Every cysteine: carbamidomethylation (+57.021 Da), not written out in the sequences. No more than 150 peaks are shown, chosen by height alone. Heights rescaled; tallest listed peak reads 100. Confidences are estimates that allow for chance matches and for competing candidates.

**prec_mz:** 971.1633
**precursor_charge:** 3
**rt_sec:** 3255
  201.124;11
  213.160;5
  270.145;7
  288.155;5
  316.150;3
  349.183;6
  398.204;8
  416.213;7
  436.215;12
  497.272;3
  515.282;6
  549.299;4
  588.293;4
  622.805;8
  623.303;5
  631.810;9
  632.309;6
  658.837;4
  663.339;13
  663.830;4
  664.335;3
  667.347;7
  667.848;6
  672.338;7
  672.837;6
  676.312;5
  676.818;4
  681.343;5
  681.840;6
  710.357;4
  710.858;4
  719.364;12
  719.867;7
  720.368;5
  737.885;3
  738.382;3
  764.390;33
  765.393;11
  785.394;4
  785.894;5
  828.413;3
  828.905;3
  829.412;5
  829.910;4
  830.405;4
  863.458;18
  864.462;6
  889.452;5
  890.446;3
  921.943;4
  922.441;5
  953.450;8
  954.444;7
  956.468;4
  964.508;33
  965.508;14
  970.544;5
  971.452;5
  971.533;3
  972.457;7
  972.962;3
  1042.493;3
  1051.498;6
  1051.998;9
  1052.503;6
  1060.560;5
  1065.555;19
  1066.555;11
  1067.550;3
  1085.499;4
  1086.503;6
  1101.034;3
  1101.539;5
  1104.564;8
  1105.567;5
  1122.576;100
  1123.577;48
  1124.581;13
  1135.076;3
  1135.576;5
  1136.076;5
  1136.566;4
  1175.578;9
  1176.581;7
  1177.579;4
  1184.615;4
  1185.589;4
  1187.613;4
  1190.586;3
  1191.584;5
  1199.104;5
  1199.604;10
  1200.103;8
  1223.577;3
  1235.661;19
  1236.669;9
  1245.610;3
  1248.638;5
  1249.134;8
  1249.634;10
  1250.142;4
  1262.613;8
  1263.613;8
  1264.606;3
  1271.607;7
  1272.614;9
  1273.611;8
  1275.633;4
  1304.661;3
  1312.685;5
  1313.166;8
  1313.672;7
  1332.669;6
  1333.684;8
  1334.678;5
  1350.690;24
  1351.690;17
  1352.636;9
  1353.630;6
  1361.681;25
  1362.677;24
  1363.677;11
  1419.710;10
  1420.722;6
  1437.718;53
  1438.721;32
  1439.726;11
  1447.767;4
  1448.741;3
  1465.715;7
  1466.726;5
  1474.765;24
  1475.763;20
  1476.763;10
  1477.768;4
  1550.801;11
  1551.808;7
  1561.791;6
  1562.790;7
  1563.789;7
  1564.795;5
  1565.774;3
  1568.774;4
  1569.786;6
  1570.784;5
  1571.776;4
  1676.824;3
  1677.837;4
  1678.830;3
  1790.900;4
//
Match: SSLGAVQNRFDSVISN(deam)LGTTVTNLSSSR
Est. probability: 99%
Competing matches: none in contention
Chemical formula: C121H203N37O46 | Calculated mass: 2910.4683 Da | Precursor mass error: -0.1 ppm | Explained intensity: 77% | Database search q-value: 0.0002 | Species: Cupriavidus necator
Explained peaks: 349.183 = y3+; 436.215 = y4+; 549.299 = y5+; 663.339 = y6+; 764.390 = y7+; 863.458 = y8+; 964.508 = y9+; 1065.555 = y10+; 1122.576 = y11+; 1235.661 = y12+; 1350.690 = y13+; 1437.718 = y14+; 719.364 = y14++; 1550.801 = y15+; 1135.076 = y21++; 1199.104 = y22++; 1248.638 = y23++; 288.155 = b3+; 416.213 = b5+; 515.282 = b6+; 1060.560 = b10+; 1175.578 = b11+; 588.293 = b11++; 1262.613 = b12+; 631.810 = b12++; 1361.681 = b13+; 681.343 = b13++; 1474.765 = b14+; 737.885 = b14++; 1561.791 = b15+; 1676.824 = b16+; 1104.564 = y11-H2O+; 1332.669 = y13-H2O+; 1419.710 = y14-H2O+; 710.357 = y14-H2O++; 1190.586 = y22-NH3++; 1275.633 = y24-NH3++; 270.145 = b3-H2O+; 398.204 = b5-H2O+; 497.272 = b6-H2O+; 622.805 = b12-H2O++; 672.338 = b13-H2O++; 1333.684 = a13+; 201.124 = internal SL; 213.160 = internal VI; 316.150 = internal ISN(deam); 623.303 = b12-H2O++ isotope; 632.309 = b12++ isotope; 672.837 = b13-H2O++ isotope; 681.840 = b13++ isotope; 710.858 = y14-H2O++ isotope; 719.867 = y14++ isotope; 720.368 = y14++ 2nd isotope; 738.382 = b14++ isotope; 765.393 = y7+ isotope; 864.462 = y8+ isotope; 965.508 = y9+ isotope; 1066.555 = y10+ isotope; 1067.550 = y10+ 2nd isotope; 1105.567 = y11-H2O+ isotope; 1123.577 = y11+ isotope; 1124.581 = y11+ 2nd isotope; 1135.576 = y21++ isotope; 1136.076 = y21++ 2nd isotope; 1176.581 = b11+ isotope; 1177.579 = b11+ 2nd isotope; 1199.604 = y22++ isotope; 1200.103 = y22++ 2nd isotope; 1236.669 = y12+ isotope; 1249.134 = y23++ isotope; 1249.634 = y23++ 2nd isotope; 1250.142 = y23++ 3rd isotope; 1263.613 = b12+ isotope; 1334.678 = a13+ isotope; 1351.690 = y13+ isotope; 1362.677 = b13+ isotope; 1363.677 = b13+ 2nd isotope; 1420.722 = y14-H2O+ isotope; 1438.721 = y14+ isotope; 1439.726 = y14+ 2nd isotope; 1475.763 = b14+ isotope; 1476.763 = b14+ 2nd isotope; 1477.768 = b14+ 3rd isotope; 1551.808 = y15+ isotope; 1562.790 = b15+ isotope; 1563.789 = b15+ 2nd isotope; 1564.795 = b15+ 3rd isotope; 1677.837 = b16+ isotope; 1678.830 = b16+ 2nd isotope

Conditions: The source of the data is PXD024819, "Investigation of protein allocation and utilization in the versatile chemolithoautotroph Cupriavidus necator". Species: Cupriavidus necator H16. Sample details: strain: H16 (DSM 428); genome: GCA_000009285.2; material: whole cells; setting: chemostat steady state; medium: minimal medium, ammonium limitation (fructose carbon source); dilution rate: 0.20 per hour. Peptides were produced with trypsin as the protease. Recorded with HCD fragmentation (instrument: Q Exactive HF).